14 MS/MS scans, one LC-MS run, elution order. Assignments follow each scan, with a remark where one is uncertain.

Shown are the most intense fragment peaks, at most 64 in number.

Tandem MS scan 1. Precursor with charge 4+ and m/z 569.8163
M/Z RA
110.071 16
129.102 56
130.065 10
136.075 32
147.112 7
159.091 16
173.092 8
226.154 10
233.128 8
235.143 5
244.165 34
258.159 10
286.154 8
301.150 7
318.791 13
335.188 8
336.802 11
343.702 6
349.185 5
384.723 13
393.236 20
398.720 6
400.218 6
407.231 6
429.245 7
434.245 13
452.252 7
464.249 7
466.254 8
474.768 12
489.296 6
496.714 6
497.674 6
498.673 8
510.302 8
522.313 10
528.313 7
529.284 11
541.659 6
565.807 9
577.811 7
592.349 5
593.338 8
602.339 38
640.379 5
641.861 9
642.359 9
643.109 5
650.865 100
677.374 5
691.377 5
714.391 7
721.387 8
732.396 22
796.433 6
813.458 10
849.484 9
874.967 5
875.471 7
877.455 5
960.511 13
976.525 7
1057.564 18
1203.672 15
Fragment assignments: 147.112 [y1 +K], 244.165 [y2 +P], 407.231 [y3 +Y], 464.249 [y4 +G], 592.349 [y5 +K], 721.387 [y6 +E], 849.484 [y7 +K], 489.296 [y8 2+ +K], 1203.672 [y10 +PE], 602.339 [y10 2+], 650.865 [y11 2+ +P], 434.245 [y11 3+], 732.396 [y12 2+ +Y], 874.967 [y14 2+ +WV], 301.150 [b3 +KGD], 429.245 [b4 +K], 528.313 [b5 +V], 714.391 [b6 +W], 813.458 [b7 +V], 976.525 [b8 +Y], 129.102 [y1-H2O], 226.154 [y2-H2O], 593.338 [y10-H2O 2+], 641.861 [y11-H2O 2+], 510.302 [b5-H2O], 349.185 [b6-NH3 2+], 796.433 [b7-NH3], 398.720 [b7-NH3 2+], 258.159 [int. VW-CO], 286.154 [int. VW], 400.218 [int. GDKV], 452.252 [int. PPEK], 136.075 [imm Y], 159.091 [imm W], 642.359 [y11-H2O 2+ 13C], 875.471 [y14 2+ 13C]
Proposed peptide: KGDKVWVYPPEKKEKGYPK, 0.99
Chemical formula: C108H166N26O28
Mass error: -0.2 ppm
Protein: Hemopexin (HPX, P02790)
Species: Homo sapiens
Measured neutral mass: 2275.236 Da

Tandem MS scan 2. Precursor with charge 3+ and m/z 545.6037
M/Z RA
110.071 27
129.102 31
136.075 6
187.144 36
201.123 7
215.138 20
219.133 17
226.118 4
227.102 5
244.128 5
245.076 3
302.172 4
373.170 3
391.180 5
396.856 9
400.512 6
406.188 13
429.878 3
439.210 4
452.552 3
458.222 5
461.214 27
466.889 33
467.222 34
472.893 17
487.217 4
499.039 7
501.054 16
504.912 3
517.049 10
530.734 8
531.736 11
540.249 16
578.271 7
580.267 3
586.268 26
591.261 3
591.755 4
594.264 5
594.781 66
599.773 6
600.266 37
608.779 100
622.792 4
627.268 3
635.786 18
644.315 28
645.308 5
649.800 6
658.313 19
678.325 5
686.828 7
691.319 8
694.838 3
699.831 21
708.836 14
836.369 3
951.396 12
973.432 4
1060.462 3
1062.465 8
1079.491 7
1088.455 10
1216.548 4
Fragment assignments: 219.133 [y2 +LS], 244.128 [b2 +KD], 373.170 [b3 +E], 1079.491 [b9], 540.249 [b9 2+], 1216.548 [b10 +H], 608.779 [b10 2+], 658.313 [b11 2+ +V], 708.836 [b12 2+ +T], 201.123 [y2-H2O], 302.172 [y3-H2O], 226.118 [b2-H2O], 227.102 [b2-NH3], 1062.465 [b9-NH3], 531.736 [b9-NH3 2+], 599.773 [b10-H2O 2+], 600.266 [b10-NH3 2+], 649.800 [b11-NH3 2+], 699.831 [b12-H2O 2+], 110.071 [imm H], 136.075 [imm Y]
Proposed peptide: KDEYACRVNHVTLS, 0.90
Chemical formula: C69H111N21O23S
Mass error: +0.6 ppm
Protein: Beta-2-microglobulin (B2M, P61769)
Species: Homo sapiens
Measured neutral mass: 1633.789 Da

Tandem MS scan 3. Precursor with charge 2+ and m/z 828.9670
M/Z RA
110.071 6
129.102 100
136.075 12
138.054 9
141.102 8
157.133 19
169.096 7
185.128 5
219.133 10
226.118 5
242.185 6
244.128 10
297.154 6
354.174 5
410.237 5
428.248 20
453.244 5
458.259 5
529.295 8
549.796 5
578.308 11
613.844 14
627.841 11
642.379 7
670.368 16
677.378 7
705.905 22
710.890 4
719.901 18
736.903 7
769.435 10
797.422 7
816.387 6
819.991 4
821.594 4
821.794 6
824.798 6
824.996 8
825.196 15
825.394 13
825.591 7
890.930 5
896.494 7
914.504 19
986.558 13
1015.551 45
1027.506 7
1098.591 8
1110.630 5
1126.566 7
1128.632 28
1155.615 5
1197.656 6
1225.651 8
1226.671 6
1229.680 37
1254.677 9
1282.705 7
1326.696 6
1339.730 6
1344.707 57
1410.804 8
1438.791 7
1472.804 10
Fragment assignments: 219.133 [y2 +VT], 914.504 [y9], 1015.551 [y10 +T], 1128.632 [y11 +L], 1229.680 [y12 +T], 1344.707 [y13 +D], 1472.804 [y14 +K], 736.903 [y14 2+], 185.128 [b2 +AL], 428.248 [b4 +KD], 529.295 [b5 +T], 642.379 [b6 +L], 986.558 [b9 +TSR], 1282.705 [b12 +PAQ], 1339.730 [b13 +G], 670.368 [b13 2+], 1438.791 [b14 +V], 719.901 [b14 2+], 769.435 [b15 2+ +V], 896.494 [y9-H2O], 1110.630 [y11-H2O], 1326.696 [y13-H2O], 410.237 [b4-H2O], 710.890 [b14-H2O 2+], 157.133 [a2], 1410.804 [a14], 141.102 [int. PA-CO], 169.096 [int. PA], 242.185 [int. LK], 244.128 [int. KD], 297.154 [int. PAQ], 354.174 [int. PAQG], 453.244 [int. PAQGV], 458.259 [int. LKDT]
Proposed peptide: ALKDTLTSRPAQGVVT, 0.99
Chemical formula: C71H125N21O24
Mass error: -0.7 ppm
Protein: Fibronectin (FN1, P02751)
Species: Homo sapiens
Measured neutral mass: 1655.919 Da

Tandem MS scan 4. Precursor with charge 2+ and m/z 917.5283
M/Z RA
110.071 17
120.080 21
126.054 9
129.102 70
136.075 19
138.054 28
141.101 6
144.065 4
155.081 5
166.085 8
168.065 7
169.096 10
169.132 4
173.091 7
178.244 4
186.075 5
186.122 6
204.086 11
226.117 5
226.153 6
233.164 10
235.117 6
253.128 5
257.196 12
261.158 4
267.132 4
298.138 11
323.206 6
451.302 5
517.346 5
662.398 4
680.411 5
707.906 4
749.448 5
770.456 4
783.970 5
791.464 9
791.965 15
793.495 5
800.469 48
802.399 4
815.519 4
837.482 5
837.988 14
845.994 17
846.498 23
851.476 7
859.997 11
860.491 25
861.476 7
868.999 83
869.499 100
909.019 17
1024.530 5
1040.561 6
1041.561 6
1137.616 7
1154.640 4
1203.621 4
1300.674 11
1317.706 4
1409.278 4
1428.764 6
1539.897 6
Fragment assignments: 253.128 [y2 +HP], 749.448 [y6], 1041.561 [y8 +YE], 1154.640 [y9 +L], 1317.706 [y10 +Y], 261.158 [b2 +FL], 517.346 [b4 +KK], 680.411 [b5 +Y], 793.495 [b6 +L], 791.464 [b12 2+], 859.997 [b13 2+ +H], 235.117 [y2-H2O], 860.491 [y7-H2O], 861.476 [y7-NH3], 1024.530 [y8-NH3], 1137.616 [y9-NH3], 1300.674 [y10-NH3], 1428.764 [y11-NH3], 662.398 [b5-H2O], 851.476 [b13-NH3 2+], 233.164 [a2], 909.019 [p-NH3 2+], 110.071 [imm H], 120.080 [imm F], 136.075 [imm Y], 791.965 [b12 2+ 13C]
Proposed peptide: FLKKYLYEIARRHP, 0.99
Chemical formula: C88H136N24O19
Mass error: +0.4 ppm
Protein: Albumin (ALB, P02768)
Species: Homo sapiens
Measured neutral mass: 1833.042 Da

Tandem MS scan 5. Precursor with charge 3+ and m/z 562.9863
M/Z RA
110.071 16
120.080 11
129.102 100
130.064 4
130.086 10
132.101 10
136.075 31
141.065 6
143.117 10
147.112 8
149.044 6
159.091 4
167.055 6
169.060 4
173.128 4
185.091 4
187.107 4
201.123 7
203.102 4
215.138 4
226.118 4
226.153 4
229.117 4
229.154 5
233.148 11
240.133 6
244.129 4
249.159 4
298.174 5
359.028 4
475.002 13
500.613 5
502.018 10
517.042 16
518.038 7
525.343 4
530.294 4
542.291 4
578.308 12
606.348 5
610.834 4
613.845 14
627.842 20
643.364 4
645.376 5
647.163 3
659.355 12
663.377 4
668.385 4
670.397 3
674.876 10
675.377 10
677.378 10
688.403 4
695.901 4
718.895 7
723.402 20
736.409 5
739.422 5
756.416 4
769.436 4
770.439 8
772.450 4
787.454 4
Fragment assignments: 132.101 [y1 +L], 233.148 [y2 +T], 244.129 [b2 +KD], 578.308 [b11 2+], 627.842 [b12 2+ +V], 677.378 [b13 2+ +V], 215.138 [y2-H2O], 770.439 [y8-H2O], 663.377 [y13-NH3 2+], 226.118 [b2-H2O], 718.895 [b14-H2O 2+]
Proposed peptide: KDTLTSRPAQGVVTTL, 0.90
Chemical formula: C72H127N21O25
Mass error: +3.5 ppm
Protein: Fibronectin (FN1, P02751)
Species: Homo sapiens
Measured neutral mass: 1685.937 Da

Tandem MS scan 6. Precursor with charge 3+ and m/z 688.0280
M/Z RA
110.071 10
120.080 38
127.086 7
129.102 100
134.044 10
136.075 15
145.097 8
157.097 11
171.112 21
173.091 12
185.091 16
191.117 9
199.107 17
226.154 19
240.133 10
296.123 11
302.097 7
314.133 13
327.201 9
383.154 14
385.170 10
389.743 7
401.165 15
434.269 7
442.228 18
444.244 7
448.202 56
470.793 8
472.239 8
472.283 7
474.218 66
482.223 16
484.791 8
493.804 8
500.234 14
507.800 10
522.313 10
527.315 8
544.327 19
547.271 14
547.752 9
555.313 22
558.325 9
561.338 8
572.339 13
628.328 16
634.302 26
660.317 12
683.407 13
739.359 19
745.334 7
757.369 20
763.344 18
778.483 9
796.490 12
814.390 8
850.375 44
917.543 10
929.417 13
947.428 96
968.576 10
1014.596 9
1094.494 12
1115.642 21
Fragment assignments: 134.044 [y1 +D], 448.202 [y4 +KEG], 547.271 [y5 +V], 634.302 [y6 +S], 763.344 [y7 +E], 850.375 [y8 +S], 947.428 [y9 +P], 474.218 [y9 2+], 1094.494 [y10 +F], 547.752 [y10 2+], 199.107 [b2 +TP], 327.201 [b3 +K], 442.228 [b4 +D], 555.313 [b5 +I], 683.407 [b6 +K], 796.490 [b7 +L], 968.576 [b9 +TA], 484.791 [b9 2+], 1115.642 [b10 +F], 558.325 [b10 2+], 302.097 [y3-H2O], 745.334 [y7-H2O], 929.417 [y9-H2O], 778.483 [b7-H2O], 389.743 [b7-H2O 2+], 171.112 [a2], 527.315 [a5], 145.097 [int. TA-CO], 157.097 [int. PS-CO], 173.091 [int. TA], 185.091 [int. PS], 226.154 [int. PK], 296.123 [int. PSE-H2O], 314.133 [int. PSE], 401.165 [int. PSES], 444.244 [int. ESVK], 500.234 [int. PSESV], 628.328 [int. PSESVK], 120.080 [imm F]
Proposed peptide: TPKDIKLTAFPSESVKEGD, 0.99
Chemical formula: C91H148N22O32
Mass error: -0.4 ppm
Protein: Vascular cell adhesion protein 1 (VCAM1, P19320)
Species: Homo sapiens
Measured neutral mass: 2061.062 Da

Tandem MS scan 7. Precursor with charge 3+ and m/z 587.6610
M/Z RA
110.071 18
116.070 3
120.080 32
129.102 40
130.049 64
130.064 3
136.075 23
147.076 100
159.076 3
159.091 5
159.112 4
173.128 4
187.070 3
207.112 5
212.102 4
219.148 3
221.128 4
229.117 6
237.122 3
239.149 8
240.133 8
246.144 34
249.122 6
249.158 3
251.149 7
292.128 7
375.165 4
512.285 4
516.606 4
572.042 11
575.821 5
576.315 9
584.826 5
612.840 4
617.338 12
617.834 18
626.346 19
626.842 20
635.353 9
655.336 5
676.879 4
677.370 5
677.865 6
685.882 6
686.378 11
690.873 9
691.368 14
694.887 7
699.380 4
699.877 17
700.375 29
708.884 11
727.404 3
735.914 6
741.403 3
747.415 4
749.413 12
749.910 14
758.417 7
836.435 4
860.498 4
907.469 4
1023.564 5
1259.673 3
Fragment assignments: 147.076 [y1 +Q], 246.144 [y2 +V], 584.826 [b9 2+], 635.353 [b10 2+ +T], 708.884 [b11 2+ +F], 758.417 [b12 2+ +V], 130.049 [y1-NH3], 229.117 [y2-NH3], 239.149 [b2-H2O], 240.133 [b2-NH3], 120.080 [b2-H2O 2+], 747.415 [b6-NH3], 860.498 [b7-NH3], 1023.564 [b8-NH3], 512.285 [b8-NH3 2+], 575.821 [b9-H2O 2+], 576.315 [b9-NH3 2+], 626.346 [b10-H2O 2+], 626.842 [b10-NH3 2+], 699.877 [b11-H2O 2+], 700.375 [b11-NH3 2+], 749.413 [b12-H2O 2+], 749.910 [b12-NH3 2+], 221.128 [int. TF-CO], 249.122 [int. TF], 251.149 [int. IH], 292.128 [int. YQ], 110.071 [imm H], 136.075 [imm Y]
Proposed peptide: QKKEIHLYQTFVVQ, 0.90
Chemical formula: C82H129N21O22
Mass error: -0.5 ppm
Protein: Cytokine receptor common subunit gamma (IL2RG, P31785)
Species: Homo sapiens
Measured neutral mass: 1759.961 Da

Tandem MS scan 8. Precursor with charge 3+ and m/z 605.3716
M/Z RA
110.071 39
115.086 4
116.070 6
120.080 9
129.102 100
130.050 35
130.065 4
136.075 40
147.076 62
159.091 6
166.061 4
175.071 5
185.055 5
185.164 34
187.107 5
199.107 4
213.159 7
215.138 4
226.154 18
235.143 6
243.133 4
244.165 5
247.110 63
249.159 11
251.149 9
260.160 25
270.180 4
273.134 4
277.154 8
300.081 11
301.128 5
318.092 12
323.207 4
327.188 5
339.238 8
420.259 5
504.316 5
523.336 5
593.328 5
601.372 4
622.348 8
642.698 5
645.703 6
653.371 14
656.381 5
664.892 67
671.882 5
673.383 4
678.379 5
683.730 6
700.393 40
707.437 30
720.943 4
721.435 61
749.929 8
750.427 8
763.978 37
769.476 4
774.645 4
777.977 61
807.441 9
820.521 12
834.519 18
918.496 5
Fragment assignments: 147.076 [y1 +Q], 260.160 [y2 +L], 523.336 [b8 2+], 664.892 [b11 2+ +PGE], 721.435 [b12 2+ +L], 777.977 [b13 2+ +L], 834.519 [b14 2+ +L], 130.050 [y1-NH3], 243.133 [y2-NH3], 656.381 [b11-NH3 2+], 136.075 [imm Y]
Proposed peptide: KRRKIVTYPGELLLQ, 0.90
Chemical formula: C83H144N24O21
Mass error: -0.4 ppm
Protein: Costars family protein ABRACL (ABRACL, Q9P1F3)
Species: Homo sapiens
Measured neutral mass: 1813.093 Da

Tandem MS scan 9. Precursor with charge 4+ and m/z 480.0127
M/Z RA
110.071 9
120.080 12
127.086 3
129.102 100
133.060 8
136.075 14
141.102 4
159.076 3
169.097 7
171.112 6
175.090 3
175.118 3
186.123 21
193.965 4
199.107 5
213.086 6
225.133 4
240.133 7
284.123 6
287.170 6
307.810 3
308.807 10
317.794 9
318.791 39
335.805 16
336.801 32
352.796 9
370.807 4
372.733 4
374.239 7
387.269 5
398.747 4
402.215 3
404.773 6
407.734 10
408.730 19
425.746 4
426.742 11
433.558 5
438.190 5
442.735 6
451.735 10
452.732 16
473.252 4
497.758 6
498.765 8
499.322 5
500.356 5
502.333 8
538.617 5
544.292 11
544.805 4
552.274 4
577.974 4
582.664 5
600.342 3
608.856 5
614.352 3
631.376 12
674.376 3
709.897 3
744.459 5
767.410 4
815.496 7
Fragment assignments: 133.060 [y1 +N], 374.239 [y3 +KL], 502.333 [y4 +K], 631.376 [y5 +E], 744.459 [y6 +L], 372.733 [y6 2+], 815.496 [y7 +A], 544.805 [y10 2+ +AAM], 608.856 [y11 2+ +K], 674.376 [y12 2+ +M], 709.897 [y13 2+ +A], 767.410 [y14 2+ +D], 544.292 [y15 3+ +P], 577.974 [y16 3+ +T], 186.123 [b2 +GK], 287.170 [b3 +T], 614.352 [y5-NH3], 600.342 [y11-NH3 2+], 169.097 [b2-NH3], 552.274 [b6-H2O], 284.123 [int. PDA], 402.215 [int. AMKA], 499.322 [int. LEKK]
Proposed peptide: GKTPDAMKAAMALEKKLN, 0.99
Chemical formula: C82H145N23O25S2
Mass error: -0.3 ppm
Protein: Ferritin light chain (FTL, P02792)
Species: Homo sapiens
Measured neutral mass: 1916.022 Da

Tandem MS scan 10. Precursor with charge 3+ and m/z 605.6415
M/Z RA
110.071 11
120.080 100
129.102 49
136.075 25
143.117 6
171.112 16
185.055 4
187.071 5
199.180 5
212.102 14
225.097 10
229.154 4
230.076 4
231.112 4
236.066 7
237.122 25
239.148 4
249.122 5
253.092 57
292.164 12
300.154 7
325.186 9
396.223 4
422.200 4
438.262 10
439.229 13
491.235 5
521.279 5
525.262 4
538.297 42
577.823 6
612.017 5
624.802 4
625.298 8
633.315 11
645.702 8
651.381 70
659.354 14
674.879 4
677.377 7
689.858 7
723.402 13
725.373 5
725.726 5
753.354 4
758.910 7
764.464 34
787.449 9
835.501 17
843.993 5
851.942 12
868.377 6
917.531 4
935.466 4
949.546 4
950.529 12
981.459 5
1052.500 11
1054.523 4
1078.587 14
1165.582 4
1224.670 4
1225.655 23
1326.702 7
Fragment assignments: 237.122 [y2 +FA], 253.092 [b2 +DH], 1054.523 [b9], 633.315 [b11 2+ +PN], 689.858 [b12 2+ +L], 725.373 [b13 2+ +A], 935.466 [b8-H2O], 624.802 [b11-NH3 2+], 225.097 [a2], 325.186 [int. PNL], 396.223 [int. PNLA], 525.262 [int. PNLAE], 110.071 [imm H], 120.080 [imm F]
Proposed peptide: DHPTFNKITPNLAEFA, 0.90
Chemical formula: C83H123N21O25
Mass error: +1.5 ppm
Protein: Alpha-1-antitrypsin (SERPINA1, P01009)
Species: Homo sapiens
Measured neutral mass: 1813.903 Da

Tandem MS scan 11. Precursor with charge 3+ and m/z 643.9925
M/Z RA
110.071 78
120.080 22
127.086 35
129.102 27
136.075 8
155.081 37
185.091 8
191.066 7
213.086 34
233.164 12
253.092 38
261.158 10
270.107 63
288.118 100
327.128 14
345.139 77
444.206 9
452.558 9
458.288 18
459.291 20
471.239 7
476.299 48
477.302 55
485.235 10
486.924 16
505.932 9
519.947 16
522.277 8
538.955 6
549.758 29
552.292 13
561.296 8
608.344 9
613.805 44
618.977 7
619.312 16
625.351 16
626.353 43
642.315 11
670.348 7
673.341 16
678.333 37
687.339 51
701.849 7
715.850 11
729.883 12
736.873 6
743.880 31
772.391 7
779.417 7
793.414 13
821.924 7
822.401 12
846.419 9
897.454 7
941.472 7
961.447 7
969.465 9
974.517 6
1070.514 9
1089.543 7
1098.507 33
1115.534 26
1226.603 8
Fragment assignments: 191.066 [y2 +DG], 288.118 [y3 +P], 345.139 [y4 +G], 444.206 [y5 +V], 253.092 [b2 +HD], 522.277 [b4 +IR], 822.401 [b6 +WN], 969.465 [b7 +F], 485.235 [b7 2+], 1098.507 [b8 +E], 549.758 [b8 2+], 1226.603 [b9 +K], 613.805 [b9 2+], 687.339 [b10 2+ +F], 743.880 [b11 2+ +L], 793.414 [b12 2+ +V], 821.924 [b13 2+ +G], 270.107 [y3-H2O], 327.128 [y4-H2O], 678.333 [b10-H2O 2+], 941.472 [a7], 1070.514 [a8], 127.086 [int. GP-CO], 155.081 [int. GP], 185.091 [int. PD-CO], 213.086 [int. PD], 233.164 [int. FL-CO], 261.158 [int. FL], 110.071 [imm H], 120.080 [imm F]
Proposed peptide: HDIRWNFEKFLVGPDG, 0.99
Chemical formula: C90H128N24O24
Mass error: +1.2 ppm
Measured neutral mass: 1928.956 Da

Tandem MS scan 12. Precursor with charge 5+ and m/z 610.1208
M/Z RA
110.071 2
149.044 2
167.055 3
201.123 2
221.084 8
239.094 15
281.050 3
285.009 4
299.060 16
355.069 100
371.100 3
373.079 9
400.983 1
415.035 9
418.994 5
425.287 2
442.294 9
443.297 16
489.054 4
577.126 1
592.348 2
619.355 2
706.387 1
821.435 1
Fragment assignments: 619.355 [y5], 706.387 [y6 +S], 110.071 [imm H]
Proposed peptide: (+42.01)-MDIAIHHPWIRRPFFPFHSPSRLF, 0.60
Measured neutral mass: 3045.568 Da

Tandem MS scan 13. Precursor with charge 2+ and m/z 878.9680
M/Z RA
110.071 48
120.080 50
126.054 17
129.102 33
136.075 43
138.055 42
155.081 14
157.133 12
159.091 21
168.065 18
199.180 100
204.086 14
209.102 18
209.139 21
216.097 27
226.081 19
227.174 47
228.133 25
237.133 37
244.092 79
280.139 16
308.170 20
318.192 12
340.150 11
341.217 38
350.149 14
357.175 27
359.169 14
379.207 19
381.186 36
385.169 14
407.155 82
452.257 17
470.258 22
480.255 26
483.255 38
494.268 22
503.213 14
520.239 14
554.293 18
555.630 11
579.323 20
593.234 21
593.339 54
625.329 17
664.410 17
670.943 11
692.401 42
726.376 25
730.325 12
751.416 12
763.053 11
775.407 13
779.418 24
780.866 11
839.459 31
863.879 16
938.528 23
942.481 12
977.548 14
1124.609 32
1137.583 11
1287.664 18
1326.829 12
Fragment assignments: 483.255 [y4], 554.293 [y5 +A], 625.329 [y6 +A], 726.376 [y7 +T], 839.459 [y8 +L], 938.528 [y9 +V], 1124.609 [y10 +W], 1287.664 [y11 +Y], 227.174 [b2 +LI], 341.217 [b3 +N], 470.258 [b4 +E], 199.180 [a2], 280.139 [int. AAH], 308.170 [int. AHV], 357.175 [int. INE], 379.207 [int. AAHV], 381.186 [int. TAAH], 407.155 [int. NEY], 520.239 [int. INEY], 593.234 [int. NEYW], 110.071 [imm H], 136.075 [imm Y], 159.091 [imm W]
Proposed peptide: LINEYWVLTAAHVVE, 0.99
Chemical formula: C83H125N19O23
Mass error: +1.1 ppm
Protein: Complement C1s subcomponent (C1S, P09871)
Species: Homo sapiens
Measured neutral mass: 1755.921 Da

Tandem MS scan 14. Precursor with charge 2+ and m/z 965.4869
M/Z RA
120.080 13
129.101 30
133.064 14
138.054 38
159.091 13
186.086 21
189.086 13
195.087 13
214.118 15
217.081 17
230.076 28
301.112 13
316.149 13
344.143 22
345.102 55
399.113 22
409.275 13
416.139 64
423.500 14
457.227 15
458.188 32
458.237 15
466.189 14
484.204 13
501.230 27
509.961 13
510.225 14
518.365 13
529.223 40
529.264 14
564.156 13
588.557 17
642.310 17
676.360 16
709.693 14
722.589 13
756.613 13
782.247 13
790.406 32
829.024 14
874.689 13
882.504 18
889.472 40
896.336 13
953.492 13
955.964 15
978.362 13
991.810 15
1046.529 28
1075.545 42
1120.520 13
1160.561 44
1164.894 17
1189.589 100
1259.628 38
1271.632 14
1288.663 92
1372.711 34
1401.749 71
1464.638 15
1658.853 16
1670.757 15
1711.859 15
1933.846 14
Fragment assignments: 676.360 [y6], 790.406 [y7 +N], 889.472 [y8 +V], 1075.545 [y9 +W], 1189.589 [y10 +N], 1288.663 [y11 +V], 1401.749 [y12 +I], 186.086 [b2 +AN], 301.112 [b3 +D], 416.139 [b4 +D], 529.223 [b5 +I], 642.310 [b6 +I], 1711.859 [b15], 1271.632 [y11-NH3], 399.113 [b4-NH3], 501.230 [a5], 189.086 [int. SE-CO], 214.118 [int. VN], 217.081 [int. SE], 230.076 [int. ND], 344.143 [int. DDI], 345.102 [int. NDD], 457.227 [int. DDII], 458.188 [int. NDDI], 159.091 [imm W]
Proposed peptide: ANDDIIVNWVNRTLSEA, 0.99
Chemical formula: C83H132N24O29
Mass error: +0.0 ppm
Protein: Plastin-3 (PLS3, P13797)
Species: Homo sapiens
Measured neutral mass: 1928.959 Da

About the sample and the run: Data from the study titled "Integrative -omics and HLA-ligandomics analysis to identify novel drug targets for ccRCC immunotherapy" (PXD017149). The sample material stems from Homo sapiens. Conditions of this sample: material: tumor tissue; clinical group: clear cell renal cell carcinoma; extract: HLA class II peptides (Tü39 and L243 immunoprecipitation). Note that the peptides were measured with no protease digestion. Spectra were acquired by HCD fragmentation; the instrument was LTQ Orbitrap.